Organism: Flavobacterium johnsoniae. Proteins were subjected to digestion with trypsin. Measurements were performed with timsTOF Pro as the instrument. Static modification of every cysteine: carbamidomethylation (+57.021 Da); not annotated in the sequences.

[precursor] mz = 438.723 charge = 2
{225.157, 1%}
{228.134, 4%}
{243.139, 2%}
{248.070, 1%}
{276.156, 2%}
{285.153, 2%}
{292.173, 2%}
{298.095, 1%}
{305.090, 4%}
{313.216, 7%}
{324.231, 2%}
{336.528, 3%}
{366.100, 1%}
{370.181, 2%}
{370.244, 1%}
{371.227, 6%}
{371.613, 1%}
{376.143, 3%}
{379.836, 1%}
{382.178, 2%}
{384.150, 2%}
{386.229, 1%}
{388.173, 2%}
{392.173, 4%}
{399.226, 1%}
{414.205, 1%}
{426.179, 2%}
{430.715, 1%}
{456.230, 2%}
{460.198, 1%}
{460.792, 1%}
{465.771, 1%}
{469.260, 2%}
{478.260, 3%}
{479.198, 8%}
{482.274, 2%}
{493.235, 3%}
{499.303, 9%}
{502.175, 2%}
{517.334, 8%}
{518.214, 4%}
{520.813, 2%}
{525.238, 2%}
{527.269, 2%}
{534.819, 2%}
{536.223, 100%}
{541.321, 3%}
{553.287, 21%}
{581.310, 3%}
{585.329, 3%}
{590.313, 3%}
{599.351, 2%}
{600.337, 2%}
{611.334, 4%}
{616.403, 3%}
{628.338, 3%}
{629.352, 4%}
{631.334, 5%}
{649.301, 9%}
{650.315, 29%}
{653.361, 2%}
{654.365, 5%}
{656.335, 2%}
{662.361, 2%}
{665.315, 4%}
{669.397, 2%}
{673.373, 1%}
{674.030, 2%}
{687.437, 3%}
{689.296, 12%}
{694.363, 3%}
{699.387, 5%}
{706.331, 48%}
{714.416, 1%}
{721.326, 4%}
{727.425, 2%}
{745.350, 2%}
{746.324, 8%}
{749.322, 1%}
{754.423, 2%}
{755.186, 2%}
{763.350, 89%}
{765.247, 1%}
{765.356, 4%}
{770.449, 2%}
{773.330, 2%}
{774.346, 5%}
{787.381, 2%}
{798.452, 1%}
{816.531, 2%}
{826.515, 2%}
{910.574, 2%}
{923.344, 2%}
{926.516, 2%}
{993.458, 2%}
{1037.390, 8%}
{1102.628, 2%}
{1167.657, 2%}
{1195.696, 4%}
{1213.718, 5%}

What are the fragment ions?
y(3) = 392.173; y(4) = 479.198; y(5) = 536.223; y(6) = 649.301; y(7) = 706.331; y(8) = 763.350; y(8)++ = 382.178; b(3) = 228.134; y(5)-H2O = 518.214; y(7)-NH3 = 689.296; y(8)-H2O = 745.350; y(8)-NH3 = 746.324; internal-SC = 248.070; internal-GGIG = 285.153; internal-GSC = 305.090

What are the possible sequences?
1. LGGIGSCGR: 99%
Probably co-isolated: TLREQAVKIEK/3 at m/z 438.93, with y(2) = 276.156; y(4) = 517.334; y(5) = 616.403; b(5) = 628.338; y(6) = 687.437; y(10) = 1213.718